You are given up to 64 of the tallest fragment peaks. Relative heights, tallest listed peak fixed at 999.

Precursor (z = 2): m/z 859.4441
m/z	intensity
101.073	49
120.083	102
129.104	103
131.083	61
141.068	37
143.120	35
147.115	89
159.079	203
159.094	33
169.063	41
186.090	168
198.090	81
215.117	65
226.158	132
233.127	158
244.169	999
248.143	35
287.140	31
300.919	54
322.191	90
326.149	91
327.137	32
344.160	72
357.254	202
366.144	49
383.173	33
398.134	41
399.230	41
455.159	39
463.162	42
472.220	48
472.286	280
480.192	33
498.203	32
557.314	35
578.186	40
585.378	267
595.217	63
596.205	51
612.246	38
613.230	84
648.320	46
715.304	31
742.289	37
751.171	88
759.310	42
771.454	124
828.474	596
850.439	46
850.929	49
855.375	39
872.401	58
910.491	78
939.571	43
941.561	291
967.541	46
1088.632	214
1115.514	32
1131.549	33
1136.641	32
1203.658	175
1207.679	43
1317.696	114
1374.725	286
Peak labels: {"244.169": "y2", "828.474": "y7", "941.561": "y8", "1374.725": "y12", "472.286": "y4", "1088.632": "y9", "159.079": "b2", "357.254": "y3", "1203.658": "y10", "186.090": "internal GQ", "226.158": "y2-H2O", "771.454": "y6", "1317.696": "y11", "129.104": "y1-H2O", "120.083": "immonium F", "326.149": "b4-H2O", "147.115": "y1", "613.230": "b7-NH3", "198.090": "b3-H2O", "344.160": "b4", "131.083": "a2", "872.401": "b9-H2O", "101.073": "immonium Q", "850.929": "p-NH3++", "850.439": "p-H2O++", "759.310": "b8-H2O", "612.246": "b7-H2O", "141.068": "b2-H2O", "159.094": "immonium W", "383.173": "b5-H2O", "498.203": "b6-NH3", "327.137": "b4-NH3", "1115.514": "b11-H2O", "287.140": "internal TGQ"}
Shortlist:
1. GTGQGNDFLGWIDLPK, probability 99%
Mods: none
Formula: C78H116N20O24
Calculated mass: 1716.8471 Da
Mass error: +15.4 ppm
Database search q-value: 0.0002

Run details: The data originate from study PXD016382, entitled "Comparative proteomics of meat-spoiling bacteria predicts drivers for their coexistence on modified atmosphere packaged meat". Experimental condition: material: bacterial cells; medium: meat simulation medium; time: exponential growth phase. Cleavage enzyme: trypsin. Data were collected with HCD fragmentation on Q Exactive HF-X.